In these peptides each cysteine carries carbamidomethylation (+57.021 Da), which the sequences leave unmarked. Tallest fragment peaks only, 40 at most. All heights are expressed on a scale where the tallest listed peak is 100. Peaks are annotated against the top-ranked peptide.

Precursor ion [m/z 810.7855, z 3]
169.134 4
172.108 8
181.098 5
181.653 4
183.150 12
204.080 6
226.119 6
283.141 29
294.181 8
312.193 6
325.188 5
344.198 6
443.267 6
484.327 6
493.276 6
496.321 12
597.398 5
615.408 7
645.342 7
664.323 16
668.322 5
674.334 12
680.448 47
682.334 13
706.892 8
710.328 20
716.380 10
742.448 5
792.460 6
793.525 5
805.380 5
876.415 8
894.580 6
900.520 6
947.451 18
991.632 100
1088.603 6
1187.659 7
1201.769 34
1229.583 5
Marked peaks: y4 = 484.327; y6 +PV = 680.448; y7 +L = 793.525; y8 +T = 894.580; y9 +P = 991.632; y9^2 = 496.321; y11 +PL = 1201.769; y14^2 +PGQ = 742.448; b6 = 674.334; b7 +M = 805.380; b8 +A = 876.415; b9 +A = 947.451; b12 +PGQ = 1229.583; a2 = 204.080; int. QP = 226.119; int. PGQ = 283.141; int. PVP = 294.181; int. LPT = 312.193; int. PVF = 344.198; int. PVFV = 443.267; int. PGQPL = 493.276; int. PVFVMA = 645.342
ID: CAPVFVMAAPGQPLPTLPVPVLR
Conf.: 0.90
Mods: only the fixed ones
Chemical formula: C113H184N28O27S2
Share of listed intensity explained: 70%
Cleavages seen: 10 of 22

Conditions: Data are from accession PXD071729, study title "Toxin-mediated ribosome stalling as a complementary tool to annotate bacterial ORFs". The sample comes from Mycobacterium tuberculosis H37Rv. The digest was prepared with trypsin. The peptides were measured on Orbitrap Eclipse.